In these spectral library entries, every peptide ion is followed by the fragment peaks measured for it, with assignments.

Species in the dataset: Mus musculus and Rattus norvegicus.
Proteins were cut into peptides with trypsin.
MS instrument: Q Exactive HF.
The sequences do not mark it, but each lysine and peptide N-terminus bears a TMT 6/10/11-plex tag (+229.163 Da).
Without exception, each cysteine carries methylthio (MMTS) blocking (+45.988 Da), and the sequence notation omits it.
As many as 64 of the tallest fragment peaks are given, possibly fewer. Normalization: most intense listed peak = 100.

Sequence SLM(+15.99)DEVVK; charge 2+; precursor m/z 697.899
120.080	2	?
176.159	1	?
186.152	1	?
188.159	4	?
230.169	28	cleaved tag
245.075	1	?
273.211	2	?
289.205	7	a1
317.200	9	b1
376.274	9	y1
402.289	5	a2
430.284	4	b2
475.341	3	y2
513.320	2	b3-CH4SO
574.409	1	y3
576.279	5	?
628.347	9	b4-CH4SO
630.860	4	?
665.397	7	?
665.899	100	precursor-CH4SO²⁺
688.896	1	precursor-H2O²⁺
690.387	1	?
692.346	1	b4
703.449	4	y4
757.389	3	b5-CH4SO
856.457	1	b6-CH4SO
955.519	1	b7-CH4SO
1101.621	1	?
1172.665	1	?
1173.666	6	?
1176.671	3	?
1236.667	1	?
1237.667	3	?
1239.664	2	?
Estimated confidence: firm, 99%

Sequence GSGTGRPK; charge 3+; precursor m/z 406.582
110.071	20	?
112.086	16	imm R-NH3
113.070	5	?
115.086	25	?
116.070	3	?
140.081	5	?
152.081	4	?
155.081	3	?
158.091	4	?
159.076	3	?
172.188	3	?
173.149	4	?
175.118	8	?
186.152	7	?
188.159	8	?
197.102	9	?
230.169	100	cleaved tag
237.167	29	y2²⁺
259.195	5	a1
287.190	15	b1
306.703	5	y3-NH3²⁺
315.201	5	?
319.208	6	?
346.226	7	a2
359.212	22	?
373.209	40	b6²⁺
374.220	7	b2
376.273	59	y1
384.895	29	?
386.897	6	?
391.906	23	?
399.740	6	?
400.578	6	precursor-H2O³⁺
421.736	8	b7²⁺
430.741	21	?
431.242	27	b3
473.325	93	y2
488.263	6	?
494.788	6	?
504.294	8	?
530.305	46	?
530.807	47	?
531.811	73	?
589.313	6	b5
606.338	21	?
728.384	14	b6-NH3
903.475	6	?
Estimated confidence: firm, 99%

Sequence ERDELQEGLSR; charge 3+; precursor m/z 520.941
110.071	12	?
112.086	18	imm R-NH3
115.086	20	?
116.070	19	?
136.075	12	?
143.117	11	?
149.044	17	?
158.091	29	y1-NH3
167.054	49	?
175.118	55	y1
195.042	36	?
197.127	10	?
223.037	24	?
225.041	12	?
230.168	55	cleaved tag
239.093	10	?
240.063	10	?
241.080	11	?
245.122	12	y2-NH3
258.159	10	b2²⁺
262.148	11	y2
279.680	21	?
281.049	10	?
283.028	14	?
299.060	100	?
301.056	54	?
303.175	31	?
315.672	41	b3²⁺
344.974	20	?
346.971	15	?
351.094	24	?
359.210	13	b1
366.196	19	?
376.236	10	?
376.273	27	?
380.192	31	b4²⁺
417.032	10	?
422.736	10	?
432.253	43	y4
445.247	11	?
447.310	34	?
457.253	10	?
500.764	15	b6²⁺
514.937	14	precursor-H2O³⁺
515.271	21	precursor-H2O³⁺+i
541.326	9	?
561.296	21	y5
565.285	12	b7²⁺
576.353	42	?
593.793	20	b8²⁺
613.310	49	b3-NH3
629.322	12	?
648.317	14	?
650.336	22	b9²⁺
669.720	11	?
672.325	17	y6-NH3
689.354	19	y6
693.848	11	b10²⁺
701.843	13	?
702.345	26	?
714.359	11	?
742.353	32	b4-NH3
780.354	16	?
802.437	13	y7
Estimated confidence: firm, 99%

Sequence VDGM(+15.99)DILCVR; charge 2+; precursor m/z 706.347
110.071	3	?
112.086	2	imm R-NH3
116.070	3	?
120.080	3	?
136.075	1	?
158.091	5	y1-NH3
175.118	15	y1
181.096	2	?
183.112	3	?
185.164	1	?
188.159	3	?
199.154	3	?
201.122	3	?
209.091	1	?
221.076	4	?
230.169	30	cleaved tag
240.096	1	?
241.080	2	?
243.143	4	?
249.072	1	?
256.091	4	?
257.159	2	y2-NH3
280.164	3	?
301.242	8	a1
329.236	5	b1
343.252	1	?
371.117	2	?
372.241	1	?
376.273	3	?
393.247	3	?
416.268	3	a2
421.241	1	?
433.296	2	?
444.262	11	b2
501.284	3	b3
579.421	1	?
611.370	2	?
615.341	1	?
637.338	2	?
645.336	1	?
649.350	11	y5
673.845	4	?
674.348	100	precursor-CH4SO²⁺
697.341	2	precursor-H2O²⁺
698.836	2	?
699.346	17	b5-CH4SO
732.363	4	?
763.345	4	b5
812.432	3	b6-CH4SO
831.431	2	?
832.428	3	?
897.520	2	?
902.465	3	?
903.466	4	?
904.425	5	?
925.514	3	b7-CH4SO
960.432	1	?
989.496	5	?
990.499	9	?
1019.461	2	y9-CH4SO
1189.570	1	?
1190.567	3	?
1191.572	3	?
1192.578	4	?
Estimated confidence: firm, 99%